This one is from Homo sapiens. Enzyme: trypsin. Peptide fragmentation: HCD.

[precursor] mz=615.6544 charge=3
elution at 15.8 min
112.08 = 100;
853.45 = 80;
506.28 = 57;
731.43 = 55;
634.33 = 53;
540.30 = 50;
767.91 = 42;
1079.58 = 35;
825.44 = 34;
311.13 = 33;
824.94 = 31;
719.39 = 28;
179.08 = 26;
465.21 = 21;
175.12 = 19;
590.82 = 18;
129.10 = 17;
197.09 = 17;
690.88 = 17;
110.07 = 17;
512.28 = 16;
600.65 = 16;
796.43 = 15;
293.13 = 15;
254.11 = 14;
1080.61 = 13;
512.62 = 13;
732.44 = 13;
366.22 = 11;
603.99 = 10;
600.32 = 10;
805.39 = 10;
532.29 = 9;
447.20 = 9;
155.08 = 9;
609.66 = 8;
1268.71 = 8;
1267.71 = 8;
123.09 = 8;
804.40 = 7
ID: (ac)-PGGGPGLSTPGGHPKPPHR
Posterior probability: 99%
Mods: acetylation on the N-terminus; Formula: C81H125N27O23; Error: -1.5 ppm; Share of listed intensity explained: 84%; Cleavages seen: 12 of 18; From protein: Splicing factor, proline- and glutamine-rich (SFPQ, P23246); Species: Homo sapiens
Annotation: y1 175.12, y4 506.28, y6 731.43, y6++ 366.22, y10 1079.58, y10++ 540.30, y11++ 590.82, y12++ 634.33, y13++ 690.88, y14++ 719.39, y15++ 767.91, y16++ 796.43, y17++ 824.94, y18++ 853.45, b2 197.09, b3 254.11, b4 311.13, b6 465.21, b2-H2O 179.08, b4-H2O 293.13, b6-H2O 447.20, a1 112.08, parent-H2O+++ 609.66, int(GP) 155.08, Imm-H 110.07, y17++ iso1 825.44